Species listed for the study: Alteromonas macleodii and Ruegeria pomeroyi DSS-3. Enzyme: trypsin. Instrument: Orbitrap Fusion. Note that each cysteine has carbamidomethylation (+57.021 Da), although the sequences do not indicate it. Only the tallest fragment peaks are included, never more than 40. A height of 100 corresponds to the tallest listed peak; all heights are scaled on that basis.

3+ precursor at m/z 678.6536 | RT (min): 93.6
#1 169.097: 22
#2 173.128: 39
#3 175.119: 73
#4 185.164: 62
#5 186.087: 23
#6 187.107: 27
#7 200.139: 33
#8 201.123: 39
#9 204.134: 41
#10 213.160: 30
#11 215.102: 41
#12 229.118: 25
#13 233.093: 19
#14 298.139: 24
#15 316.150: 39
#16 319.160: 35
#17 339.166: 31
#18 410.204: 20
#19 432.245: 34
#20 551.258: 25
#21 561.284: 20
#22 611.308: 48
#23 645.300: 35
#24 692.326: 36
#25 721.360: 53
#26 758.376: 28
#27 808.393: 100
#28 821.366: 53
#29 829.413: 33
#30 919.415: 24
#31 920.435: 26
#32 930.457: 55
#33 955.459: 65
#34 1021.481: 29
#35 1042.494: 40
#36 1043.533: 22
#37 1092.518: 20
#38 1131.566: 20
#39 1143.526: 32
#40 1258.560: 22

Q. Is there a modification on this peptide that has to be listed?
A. No modifications to list.

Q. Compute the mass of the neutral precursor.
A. Neutral mass = 3 × (m/z − 1.00728) = 2032.939 Da.

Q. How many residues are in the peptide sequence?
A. 20 residues long.

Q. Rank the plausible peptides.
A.
1) VICGTGGPAEATVEMEIDGK (prob. 0.99)

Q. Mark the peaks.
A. a2 = 185.164; y2-NH3 = 187.107; y2 = 204.134; b2 = 213.160; internal PAE = 298.139; y3 = 319.160; y4 = 432.245; y5 = 561.284; b7 = 645.300; y6 = 692.326; y7 = 821.366; y8 = 920.435; y9 = 1021.481; y10 = 1092.518